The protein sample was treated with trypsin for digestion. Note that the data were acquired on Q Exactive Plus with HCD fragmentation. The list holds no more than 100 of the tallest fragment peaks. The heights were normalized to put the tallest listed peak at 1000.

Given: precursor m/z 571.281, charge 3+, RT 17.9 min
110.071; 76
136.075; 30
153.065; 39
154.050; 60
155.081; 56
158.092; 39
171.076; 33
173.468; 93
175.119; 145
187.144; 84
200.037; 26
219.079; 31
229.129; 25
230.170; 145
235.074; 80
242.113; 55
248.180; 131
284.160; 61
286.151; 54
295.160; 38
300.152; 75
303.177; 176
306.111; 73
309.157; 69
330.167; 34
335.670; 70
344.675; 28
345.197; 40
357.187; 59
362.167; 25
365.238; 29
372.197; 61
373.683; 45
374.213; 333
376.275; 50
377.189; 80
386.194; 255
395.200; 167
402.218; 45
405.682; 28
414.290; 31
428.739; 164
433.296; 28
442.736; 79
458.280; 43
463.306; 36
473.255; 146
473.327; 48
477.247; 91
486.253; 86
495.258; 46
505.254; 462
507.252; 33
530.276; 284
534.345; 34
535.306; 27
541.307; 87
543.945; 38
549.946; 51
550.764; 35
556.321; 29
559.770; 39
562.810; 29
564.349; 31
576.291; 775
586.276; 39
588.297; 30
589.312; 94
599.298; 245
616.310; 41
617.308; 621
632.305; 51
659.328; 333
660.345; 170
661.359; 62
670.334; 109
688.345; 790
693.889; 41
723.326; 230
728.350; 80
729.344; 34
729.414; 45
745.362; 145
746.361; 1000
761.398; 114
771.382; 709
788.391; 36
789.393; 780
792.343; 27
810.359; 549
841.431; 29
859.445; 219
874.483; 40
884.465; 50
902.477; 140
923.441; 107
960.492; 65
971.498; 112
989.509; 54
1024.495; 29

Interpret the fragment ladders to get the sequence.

In neutral form, the 3+ precursor at m/z 571.281 has a mass of 1710.821 Da.

y series, read from the C-terminus, starting from water plus a proton (19.018):
y1 175.119: +156.101 = R
y 303.177: +128.058 = a mass that would fit Q, or A + G
y 374.213: +71.036 = A
y 505.254: +131.041 = M
y 576.291: +71.037 = A
y 723.326: +147.035 = M(+15.99)
y 810.359: +87.033 = S
y 923.441: +113.082 = L/I
y 1024.495: +101.054 = T
The gap from the last y ion to the whole peptide (MH+) is 687.33, which corresponds to an open gap

b ladder as read from the N-terminus, with a proton (1.007) as the base:
b1 345.197: +344.190 = D with the terminal +229.16
b2 402.218: +57.021 = G
b3 473.255: +71.037 = A
b4 530.276: +57.021 = G
b5 617.308: +87.032 = S
b6 688.345: +71.037 = A
b7 789.393: +101.048 = T
b8 902.477: +113.084 = L/I
b9 989.509: +87.032 = S

Reading, N- to C-terminus: (tmt)-DGAGSATLSM(ox)AMA[gap 128.058]R (unresolved stretches are given as masses). I and L are not distinguished.

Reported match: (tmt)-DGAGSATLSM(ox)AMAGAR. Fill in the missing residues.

Gap 128.058 -> GA (128.059)
Whole peptide: calculated 1710.823 Da, measured 1710.821.

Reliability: firm
Peak labels:
158.092 → y1-NH3
175.119 → y1
219.079 → M(ox)A internal
229.129 → y2-NH3
230.170 → tag ion
235.074 → SM(ox) internal
286.151 → y3-NH3
303.177 → y3
306.111 → SM(ox)A internal
330.167 → y7-CH4SO²⁺
345.197 → b1
357.187 → y4-NH3
362.167 → y7²⁺
373.683 → y8-CH4SO²⁺
374.213 → y4
402.218 → b2
405.682 → y8²⁺
473.255 → b3
505.254 → y5
530.276 → b4
549.946 → precursor-CH4SO³⁺
576.291 → y6
589.312 → a5
599.298 → b5-H2O
617.308 → b5
659.328 → y7-CH4SO
670.334 → b6-H2O
688.345 → b6
723.326 → y7
746.361 → y8-CH4SO
761.398 → a7
771.382 → b7-H2O
789.393 → b7
792.343 → y8-H2O
810.359 → y8
859.445 → y9-CH4SO
874.483 → a8
884.465 → b8-H2O
902.477 → b8
923.441 → y9
960.492 → y10-CH4SO
971.498 → b9-H2O
989.509 → b9
1024.495 → y10